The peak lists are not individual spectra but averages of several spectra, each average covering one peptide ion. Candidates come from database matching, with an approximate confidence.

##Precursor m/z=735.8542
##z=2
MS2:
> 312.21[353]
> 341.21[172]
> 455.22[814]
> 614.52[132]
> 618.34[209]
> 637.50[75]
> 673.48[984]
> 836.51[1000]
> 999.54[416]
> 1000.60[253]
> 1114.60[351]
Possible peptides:
#1 QDIDYYTHLFR | firm
PTMs: none; Formula: C68H95N17O20; Calculated monoisotopic mass: 1469.6939 Da; Intensity explained: 87%; Bonds covered: 5 of 10; Order taken from the database: Q1-D2, T7-R11
Fragment annotation: 455.22 = b4-NH3, 614.52 = y9++, 618.34 = b5-NH3, 673.48 = y5, 836.51 = y6, 999.54 = y7, 1000.60 = y7 isotope, 1114.60 = y8

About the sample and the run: Derived from Zea mays. The fragments were produced by HCD. Fragment m/z values are accurate only to about 0.5.